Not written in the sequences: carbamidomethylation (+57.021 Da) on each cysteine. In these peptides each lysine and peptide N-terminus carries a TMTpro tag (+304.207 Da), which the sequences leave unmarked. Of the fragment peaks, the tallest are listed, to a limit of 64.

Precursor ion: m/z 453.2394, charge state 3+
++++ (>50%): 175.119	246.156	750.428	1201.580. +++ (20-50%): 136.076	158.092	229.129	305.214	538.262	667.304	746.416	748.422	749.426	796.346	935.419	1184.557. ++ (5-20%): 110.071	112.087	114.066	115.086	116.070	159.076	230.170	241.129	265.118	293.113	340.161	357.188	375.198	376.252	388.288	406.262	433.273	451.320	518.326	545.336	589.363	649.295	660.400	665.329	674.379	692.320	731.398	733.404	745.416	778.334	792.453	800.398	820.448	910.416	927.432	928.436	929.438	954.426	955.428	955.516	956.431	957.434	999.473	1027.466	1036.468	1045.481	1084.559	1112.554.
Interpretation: TREEYEAR
Assignment confidence: secure
Matched intensity: 50% | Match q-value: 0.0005 | Precursor neutral mass: 1356.696 Da | Order not fixed by the main ion series: none
Ion assignments: y1 175.119, y2 246.156, y1-NH3 158.092, y4 538.262, y6 796.346, imm(Y) 136.076, y5 667.304, cleaved tag 305.214, y7-NH3 935.419, y2-NH3 229.129, b4 820.448, imm(R-NH3) 112.087, y6-H2O 778.334, b2-NH3 545.336, a6 1084.559, a4 792.453, y5-H2O 649.295, y3 375.198, b6 1112.554, b1 406.262, b3-NH3 674.379, internal EY 293.113, internal EY-CO 265.118, y3-H2O 357.188

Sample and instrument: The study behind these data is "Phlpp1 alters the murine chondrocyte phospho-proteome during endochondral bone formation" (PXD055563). The biological material was derived from Mus musculus. Proteolytic enzyme: trypsin. Instrument | Orbitrap Fusion Lumos.